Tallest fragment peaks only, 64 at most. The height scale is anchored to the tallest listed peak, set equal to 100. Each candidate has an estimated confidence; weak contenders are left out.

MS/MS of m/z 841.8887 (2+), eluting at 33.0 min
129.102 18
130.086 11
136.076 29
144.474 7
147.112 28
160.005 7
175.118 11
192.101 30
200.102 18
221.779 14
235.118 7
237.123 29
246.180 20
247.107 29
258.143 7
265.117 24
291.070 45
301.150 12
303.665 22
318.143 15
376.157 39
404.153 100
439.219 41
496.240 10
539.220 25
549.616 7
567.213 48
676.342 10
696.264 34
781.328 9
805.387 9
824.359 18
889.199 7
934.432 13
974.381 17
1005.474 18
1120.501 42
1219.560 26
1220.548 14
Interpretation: YTAQVDAEEK(+58.01)EDVK (confidence 70%)
Peak annotations:
129.102  y1-H2O
130.086  y1-NH3
136.076  imm Y
147.112  y1
237.123  a2
246.180  y2
247.107  b2-H2O
265.117  b2
301.150  TAQ internal
318.143  b3-H2O
676.342  y5
805.387  y6
934.432  y7
1005.474  y8
1120.501  y9
1219.560  y10

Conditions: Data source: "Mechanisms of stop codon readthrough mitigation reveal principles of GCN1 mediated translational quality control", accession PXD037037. Species listed for the study: Caenorhabditis elegans and Homo sapiens. Proteins were subjected to digestion with trypsin. The measurements used Q Exactive HF as the mass spectrometer and HCD for fragmentation.